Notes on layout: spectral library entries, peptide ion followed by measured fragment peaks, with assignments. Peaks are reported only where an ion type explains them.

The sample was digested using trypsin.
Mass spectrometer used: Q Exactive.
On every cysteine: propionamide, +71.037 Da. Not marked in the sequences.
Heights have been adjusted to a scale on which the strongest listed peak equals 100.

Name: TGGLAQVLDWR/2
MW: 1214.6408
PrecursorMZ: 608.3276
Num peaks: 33
101.072 11 immonium Q
131.081 8 a2
143.118 20 GL-CO internal
157.133 10 LA-CO internal
158.093 7 y1-NH3
159.076 24 b2
159.092 18 immonium W
171.113 10 GL internal
175.119 41 y1
185.129 8 LA internal
200.103 10 AQ internal
200.139 7 QV-CO internal
201.123 19 LD-CO internal
216.098 68 b3
228.135 15 QV internal
229.118 11 LD internal
242.150 9 GLA internal
299.171 8 AQV internal
301.188 24 a4
311.172 6 b4-H2O
329.182 11 b4
361.199 100 y2
372.223 6 a5
382.209 7 b5-H2O
400.218 8 b5
476.226 12 y3
589.308 19 y4
688.379 30 y5
798.423 7 y6-H2O
799.413 9 y6-NH3
816.439 35 y6
887.474 62 y7
1057.570 6 y9
Match confidence: 99%